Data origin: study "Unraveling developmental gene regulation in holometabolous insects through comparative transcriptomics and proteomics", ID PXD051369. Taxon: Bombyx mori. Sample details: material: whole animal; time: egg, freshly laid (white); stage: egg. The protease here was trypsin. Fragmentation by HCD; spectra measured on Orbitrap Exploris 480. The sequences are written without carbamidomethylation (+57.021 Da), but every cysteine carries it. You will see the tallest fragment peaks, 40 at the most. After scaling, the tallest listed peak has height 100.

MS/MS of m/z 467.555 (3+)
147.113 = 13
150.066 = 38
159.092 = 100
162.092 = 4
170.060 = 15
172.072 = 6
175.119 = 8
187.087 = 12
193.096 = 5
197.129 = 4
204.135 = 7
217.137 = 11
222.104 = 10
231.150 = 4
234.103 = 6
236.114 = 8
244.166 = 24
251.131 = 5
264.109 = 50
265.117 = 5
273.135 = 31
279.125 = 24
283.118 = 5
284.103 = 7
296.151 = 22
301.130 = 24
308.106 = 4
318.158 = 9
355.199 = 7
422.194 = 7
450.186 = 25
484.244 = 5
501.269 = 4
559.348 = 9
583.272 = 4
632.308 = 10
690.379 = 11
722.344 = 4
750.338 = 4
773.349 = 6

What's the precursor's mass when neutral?
Neutral mass = 3 × (m/z − 1.00728) = 1399.643 Da.

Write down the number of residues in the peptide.
It has 10 residues.

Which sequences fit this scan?
KCFFWMQEPK
ID confidence: 99%
Lower-ranked matches: none

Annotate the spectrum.
147.113,y1
159.092,Imm-W
244.166,y2
355.199,y3-H2O
484.244,y4-NH3
501.269,y4
583.272,b4
632.308,y5